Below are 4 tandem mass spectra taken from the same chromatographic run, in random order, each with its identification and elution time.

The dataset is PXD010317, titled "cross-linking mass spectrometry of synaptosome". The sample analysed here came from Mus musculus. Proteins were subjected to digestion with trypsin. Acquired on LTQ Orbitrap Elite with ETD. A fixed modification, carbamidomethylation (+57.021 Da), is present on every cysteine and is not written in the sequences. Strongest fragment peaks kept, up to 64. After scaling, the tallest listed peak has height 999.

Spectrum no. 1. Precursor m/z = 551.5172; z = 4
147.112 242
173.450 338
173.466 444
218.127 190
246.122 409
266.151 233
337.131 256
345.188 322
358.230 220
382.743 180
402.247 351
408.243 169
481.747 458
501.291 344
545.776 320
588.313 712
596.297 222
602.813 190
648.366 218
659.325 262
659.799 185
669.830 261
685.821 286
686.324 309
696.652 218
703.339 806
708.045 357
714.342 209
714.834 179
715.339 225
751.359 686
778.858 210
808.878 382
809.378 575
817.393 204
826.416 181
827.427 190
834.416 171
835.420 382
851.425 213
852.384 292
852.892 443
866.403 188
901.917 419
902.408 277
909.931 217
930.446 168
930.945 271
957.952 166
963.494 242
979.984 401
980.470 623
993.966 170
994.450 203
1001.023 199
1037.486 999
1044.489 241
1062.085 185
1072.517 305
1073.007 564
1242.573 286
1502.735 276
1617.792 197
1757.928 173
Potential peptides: {"DIREGDYFTQQGEFRVDK": "99%"}
Identified fragments:
147.112 242 y1+
173.450 338 unknown
173.466 444 unknown
218.127 190 unknown
246.122 409 z2+
266.151 233 c4++
337.131 256 unknown
345.188 322 z3+
358.230 220 unknown
382.743 180 unknown
402.247 351 c3+
408.243 169 unknown
481.747 458 z8++
501.291 344 z4+
545.776 320 z9++
588.313 712 c5+
596.297 222 z10++
602.813 190 unknown
648.366 218 z5+
659.325 262 unknown
659.799 185 unknown
669.830 261 z11++
685.821 286 c11++
686.324 309 c11++ 13C
696.652 218 unknown
703.339 806 c6+
708.045 357 unknown
714.342 209 c12++
714.834 179 unknown
715.339 225 unknown
751.359 686 z12++
778.858 210 c13++
808.878 382 z13++
809.378 575 z13++ 13C
817.393 204 unknown
826.416 181 unknown
827.427 190 unknown
834.416 171 z7+
835.420 382 unknown
851.425 213 unknown
852.384 292 c14++
852.892 443 c14++ 13C
866.403 188 c7+
901.917 419 z15++
902.408 277 unknown
909.931 217 unknown
930.446 168 c15++
930.945 271 c15++ 13C
957.952 166 unknown
963.494 242 z8+H+
979.984 401 c16++
980.470 623 unknown
993.966 170 unknown
994.450 203 unknown
1001.023 199 unknown
1037.486 999 c17++
1044.489 241 unknown
1062.085 185 unknown
1072.517 305 unknown
1073.007 564 unknown
1242.573 286 c10+
1502.735 276 z12+H+
1617.792 197 unknown
1757.928 173 unknown
Recorded at 84.5 min

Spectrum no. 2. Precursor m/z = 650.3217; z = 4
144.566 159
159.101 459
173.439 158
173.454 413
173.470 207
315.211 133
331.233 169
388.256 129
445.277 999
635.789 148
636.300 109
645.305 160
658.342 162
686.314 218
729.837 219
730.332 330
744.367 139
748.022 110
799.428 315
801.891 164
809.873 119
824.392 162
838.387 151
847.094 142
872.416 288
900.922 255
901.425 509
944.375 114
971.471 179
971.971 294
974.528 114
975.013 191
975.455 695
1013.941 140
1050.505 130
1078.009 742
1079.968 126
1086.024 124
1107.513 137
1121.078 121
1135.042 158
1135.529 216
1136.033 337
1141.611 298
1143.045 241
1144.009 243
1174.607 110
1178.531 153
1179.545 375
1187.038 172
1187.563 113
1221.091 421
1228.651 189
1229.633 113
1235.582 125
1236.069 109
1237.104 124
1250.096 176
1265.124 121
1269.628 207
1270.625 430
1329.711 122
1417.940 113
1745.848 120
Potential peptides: {"IISGGEPQGALTSTMTHNEDLDRR": "99%"}
Identified fragments:
144.566 159 unknown
159.101 459 z1+
173.439 158 unknown
173.454 413 unknown
173.470 207 unknown
315.211 133 unknown
331.233 169 c3+
388.256 129 c4+
445.277 999 c5+
635.789 148 z10++
636.300 109 unknown
645.305 160 unknown
658.342 162 z5+
686.314 218 z11++
729.837 219 z12++
730.332 330 z12++ 13C
744.367 139 unknown
748.022 110 unknown
799.428 315 c8+
801.891 164 unknown
809.873 119 unknown
824.392 162 unknown
838.387 151 unknown
847.094 142 unknown
872.416 288 z15++
900.922 255 z16++
901.425 509 z7+
944.375 114 unknown
971.471 179 c19++
971.971 294 c19++ 13C
974.528 114 unknown
975.013 191 unknown
975.455 695 unknown
1013.941 140 unknown
1050.505 130 unknown
1078.009 742 z19++
1079.968 126 unknown
1086.024 124 unknown
1107.513 137 unknown
1121.078 121 unknown
1135.042 158 z21++
1135.529 216 unknown
1136.033 337 unknown
1141.611 298 c12+
1143.045 241 c22++
1144.009 243 unknown
1174.607 110 unknown
1178.531 153 z22++
1179.545 375 unknown
1187.038 172 unknown
1187.563 113 unknown
1221.091 421 c23++
1228.651 189 c13+
1229.633 113 unknown
1235.582 125 unknown
1236.069 109 unknown
1237.104 124 unknown
1250.096 176 unknown
1265.124 121 unknown
1269.628 207 unknown
1270.625 430 unknown
1329.711 122 c14+
1417.940 113 unknown
1745.848 120 unknown
Recorded at 72.3 min

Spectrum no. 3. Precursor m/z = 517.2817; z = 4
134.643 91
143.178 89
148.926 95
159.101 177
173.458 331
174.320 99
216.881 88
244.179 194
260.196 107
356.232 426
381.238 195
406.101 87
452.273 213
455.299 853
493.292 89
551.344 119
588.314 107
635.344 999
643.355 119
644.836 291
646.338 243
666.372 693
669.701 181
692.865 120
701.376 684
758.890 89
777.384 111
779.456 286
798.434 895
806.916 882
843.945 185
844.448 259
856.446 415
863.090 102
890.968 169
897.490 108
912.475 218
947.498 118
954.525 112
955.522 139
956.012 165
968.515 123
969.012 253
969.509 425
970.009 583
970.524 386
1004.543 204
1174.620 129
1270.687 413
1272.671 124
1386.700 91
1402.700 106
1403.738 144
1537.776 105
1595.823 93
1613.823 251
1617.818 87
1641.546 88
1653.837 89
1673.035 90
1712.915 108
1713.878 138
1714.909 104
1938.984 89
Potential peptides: {"IQPVEVDRYGNIDVAHLK": "99%"}
Identified fragments:
134.643 91 unknown
143.178 89 unknown
148.926 95 unknown
159.101 177 unknown
173.458 331 unknown
174.320 99 unknown
216.881 88 unknown
244.179 194 z2+
260.196 107 y2+
356.232 426 c3+
381.238 195 z3+
406.101 87 unknown
452.273 213 z4+
455.299 853 c4+
493.292 89 unknown
551.344 119 z5+
588.314 107 unknown
635.344 999 z11++
643.355 119 unknown
644.836 291 c11++
646.338 243 c17+++
666.372 693 z6+
669.701 181 unknown
692.865 120 z12++
701.376 684 c12++
758.890 89 c13++
777.384 111 unknown
779.456 286 z7+
798.434 895 c7+
806.916 882 z14++
843.945 185 c15++
844.448 259 c15++ 13C
856.446 415 z15++
863.090 102 unknown
890.968 169 unknown
897.490 108 unknown
912.475 218 c16++
947.498 118 unknown
954.525 112 c8+
955.522 139 unknown
956.012 165 unknown
968.515 123 unknown
969.012 253 c17++
969.509 425 c17++ 13C
970.009 583 c17++ 13C2
970.524 386 unknown
1004.543 204 unknown
1174.620 129 c10+
1270.687 413 z11+H+
1272.671 124 unknown
1386.700 91 unknown
1402.700 106 unknown
1403.738 144 unknown
1537.776 105 unknown
1595.823 93 unknown
1613.823 251 z14+H+
1617.818 87 unknown
1641.546 88 unknown
1653.837 89 unknown
1673.035 90 unknown
1712.915 108 unknown
1713.878 138 unknown
1714.909 104 unknown
1938.984 89 unknown
Recorded at 84.7 min

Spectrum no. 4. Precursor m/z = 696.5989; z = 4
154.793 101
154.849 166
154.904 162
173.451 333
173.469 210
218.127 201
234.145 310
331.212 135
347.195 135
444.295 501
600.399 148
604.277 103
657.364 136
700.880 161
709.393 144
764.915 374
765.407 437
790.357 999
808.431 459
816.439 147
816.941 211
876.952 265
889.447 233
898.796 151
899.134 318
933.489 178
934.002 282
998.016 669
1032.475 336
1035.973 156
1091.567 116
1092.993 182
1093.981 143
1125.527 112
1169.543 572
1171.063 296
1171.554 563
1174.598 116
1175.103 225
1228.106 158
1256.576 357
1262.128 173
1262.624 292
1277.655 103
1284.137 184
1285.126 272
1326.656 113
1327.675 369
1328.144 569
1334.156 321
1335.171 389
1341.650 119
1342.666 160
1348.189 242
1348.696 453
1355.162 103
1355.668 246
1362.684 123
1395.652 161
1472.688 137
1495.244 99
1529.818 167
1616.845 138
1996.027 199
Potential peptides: {"TEVCPWEIHSQSLLEDENRLISK": "99%"}
Identified fragments:
154.793 101 unknown
154.849 166 unknown
154.904 162 unknown
173.451 333 unknown
173.469 210 unknown
218.127 201 z2+
234.145 310 y2+
331.212 135 z3+
347.195 135 c3+
444.295 501 z4+
600.399 148 z5+
604.277 103 c5+
657.364 136 z11++
700.880 161 z12++
709.393 144 unknown
764.915 374 z13++
765.407 437 unknown
790.357 999 c6+
808.431 459 z14++
816.439 147 unknown
816.941 211 unknown
876.952 265 z15++
889.447 233 z22+++
898.796 151 unknown
899.134 318 unknown
933.489 178 z16++
934.002 282 unknown
998.016 669 z17++
1032.475 336 c8+
1035.973 156 c17++
1091.567 116 unknown
1092.993 182 c18++
1093.981 143 unknown
1125.527 112 unknown
1169.543 572 c9+
1171.063 296 c19++
1171.554 563 unknown
1174.598 116 unknown
1175.103 225 unknown
1228.106 158 unknown
1256.576 357 c10+
1262.128 173 unknown
1262.624 292 unknown
1277.655 103 unknown
1284.137 184 c21++
1285.126 272 unknown
1326.656 113 unknown
1327.675 369 unknown
1328.144 569 unknown
1334.156 321 unknown
1335.171 389 unknown
1341.650 119 unknown
1342.666 160 unknown
1348.189 242 unknown
1348.696 453 unknown
1355.162 103 unknown
1355.668 246 unknown
1362.684 123 unknown
1395.652 161 unknown
1472.688 137 unknown
1495.244 99 unknown
1529.818 167 z13+H+
1616.845 138 z14+H+
1996.027 199 z17+H+
Recorded at 111.7 min